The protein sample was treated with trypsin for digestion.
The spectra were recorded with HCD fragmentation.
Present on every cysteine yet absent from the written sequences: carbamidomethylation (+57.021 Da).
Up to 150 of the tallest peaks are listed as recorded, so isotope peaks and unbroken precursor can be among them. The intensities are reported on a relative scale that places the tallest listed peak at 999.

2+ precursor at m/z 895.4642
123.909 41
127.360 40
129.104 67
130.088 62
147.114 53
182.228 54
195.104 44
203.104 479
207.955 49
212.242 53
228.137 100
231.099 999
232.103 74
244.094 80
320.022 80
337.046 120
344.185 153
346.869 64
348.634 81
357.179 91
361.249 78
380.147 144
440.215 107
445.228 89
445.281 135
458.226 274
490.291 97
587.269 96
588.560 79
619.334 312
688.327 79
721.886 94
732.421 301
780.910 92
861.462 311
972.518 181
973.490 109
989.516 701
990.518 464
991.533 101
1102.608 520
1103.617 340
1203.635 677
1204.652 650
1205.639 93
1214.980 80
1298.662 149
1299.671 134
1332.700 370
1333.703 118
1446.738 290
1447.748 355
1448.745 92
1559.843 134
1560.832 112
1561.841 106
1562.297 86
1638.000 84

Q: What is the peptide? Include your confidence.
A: TELNQ(deam)TIQELEETLK, probability 99%

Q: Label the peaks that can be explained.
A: y1 (147.114), y3 (361.249), y4 (490.291), y5 (619.334), y6 (732.421), y7 (861.462), y8 (989.516), y9 (1102.608), y10 (1203.635), y11 (1332.700), y12 (1446.738), y13 (1559.843), b2 (231.099), b3 (344.185), b4 (458.226), b5 (587.269), b6 (688.327), y1-18 (129.104), y1-17 (130.088), b4-18 (440.215), a2 (203.104), LN internal (228.137), NQ(deam) internal (244.094), ELN internal (357.179), b2 13C (232.103), y8 13C (990.518), y9 13C (1103.617), y11 13C (1333.703), y12 13C (1447.748), y12 13C2 (1448.745)

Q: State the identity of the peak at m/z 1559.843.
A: Peak at m/z 1559.843, assigned y13: the last 13 residues (LNQTIQELEETLK), charge 1+.

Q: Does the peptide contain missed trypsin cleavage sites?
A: Missed cleavages: none.

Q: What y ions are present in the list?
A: y1, y3, y4, y5, y6, y7, y8, y9, y10, y11, y12 and y13.